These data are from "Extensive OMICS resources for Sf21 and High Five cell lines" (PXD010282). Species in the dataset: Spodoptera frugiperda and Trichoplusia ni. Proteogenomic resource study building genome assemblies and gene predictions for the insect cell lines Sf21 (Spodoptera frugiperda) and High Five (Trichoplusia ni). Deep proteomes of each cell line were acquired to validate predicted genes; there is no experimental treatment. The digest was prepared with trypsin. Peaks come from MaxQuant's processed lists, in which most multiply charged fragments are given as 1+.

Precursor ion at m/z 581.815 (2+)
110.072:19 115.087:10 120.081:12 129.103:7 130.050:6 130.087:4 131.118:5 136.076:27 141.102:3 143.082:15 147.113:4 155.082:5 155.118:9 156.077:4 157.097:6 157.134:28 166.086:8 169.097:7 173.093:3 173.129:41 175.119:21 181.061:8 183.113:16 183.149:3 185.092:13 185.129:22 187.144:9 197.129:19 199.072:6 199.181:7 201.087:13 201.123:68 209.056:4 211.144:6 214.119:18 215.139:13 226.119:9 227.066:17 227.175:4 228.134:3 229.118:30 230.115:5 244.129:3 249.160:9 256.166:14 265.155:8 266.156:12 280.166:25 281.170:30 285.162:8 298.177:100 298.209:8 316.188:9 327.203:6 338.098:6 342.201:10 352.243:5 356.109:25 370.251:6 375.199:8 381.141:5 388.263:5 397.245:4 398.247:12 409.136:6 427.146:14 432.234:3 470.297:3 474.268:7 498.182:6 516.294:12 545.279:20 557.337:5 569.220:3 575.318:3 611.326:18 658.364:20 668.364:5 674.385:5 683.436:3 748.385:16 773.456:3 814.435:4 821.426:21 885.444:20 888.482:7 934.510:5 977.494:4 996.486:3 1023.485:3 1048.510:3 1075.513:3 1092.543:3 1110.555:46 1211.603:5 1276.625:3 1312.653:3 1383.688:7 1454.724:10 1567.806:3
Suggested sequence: DLLYIGNQAR (75%)
Measured neutral mass: 1161.615 Da
Identified fragments:
136.076 → Imm-Y
175.119 → y1
201.123 → a2
229.118 → b2
342.201 → b3
545.279 → y5
658.364 → y6
821.426 → y7
934.510 → y8